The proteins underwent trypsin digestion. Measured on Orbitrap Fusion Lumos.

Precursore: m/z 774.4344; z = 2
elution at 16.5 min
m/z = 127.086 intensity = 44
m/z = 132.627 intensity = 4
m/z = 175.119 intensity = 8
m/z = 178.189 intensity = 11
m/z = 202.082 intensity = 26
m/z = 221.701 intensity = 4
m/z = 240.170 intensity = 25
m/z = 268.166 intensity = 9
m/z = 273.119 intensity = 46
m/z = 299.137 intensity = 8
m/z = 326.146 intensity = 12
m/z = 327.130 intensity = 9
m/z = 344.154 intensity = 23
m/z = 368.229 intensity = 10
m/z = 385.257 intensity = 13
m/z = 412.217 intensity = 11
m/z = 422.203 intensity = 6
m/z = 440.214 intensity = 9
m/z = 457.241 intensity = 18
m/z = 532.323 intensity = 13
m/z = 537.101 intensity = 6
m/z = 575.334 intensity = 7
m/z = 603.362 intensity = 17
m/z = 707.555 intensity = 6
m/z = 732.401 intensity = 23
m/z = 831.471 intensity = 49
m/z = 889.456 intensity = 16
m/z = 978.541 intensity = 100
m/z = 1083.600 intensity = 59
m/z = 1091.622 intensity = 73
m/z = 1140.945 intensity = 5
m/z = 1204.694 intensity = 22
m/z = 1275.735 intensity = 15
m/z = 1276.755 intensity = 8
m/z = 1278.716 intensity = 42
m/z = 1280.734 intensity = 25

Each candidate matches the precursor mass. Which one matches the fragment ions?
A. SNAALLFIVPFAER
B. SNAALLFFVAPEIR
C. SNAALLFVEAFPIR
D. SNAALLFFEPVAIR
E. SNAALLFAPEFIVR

SNAALLFVEAFPIR (C). In terms of matched b and y ions, the counts are 10 for A, 10 for B, 14 for C, 10 for D and 10 for E.

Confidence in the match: 0.99
What each peak is: 175.12 y1, 385.26 y3, 532.32 y4, 603.36 y5, 732.40 y6, 831.47 y7, 978.54 y8, 1091.62 y9, 1204.69 y10, 1275.74 y11, 202.08 b2, 273.12 b3, 344.15 b4, 457.24 b5, 368.23 y3-NH3, 326.15 b4-H2O, 327.13 b4-NH3, 440.21 b5-NH3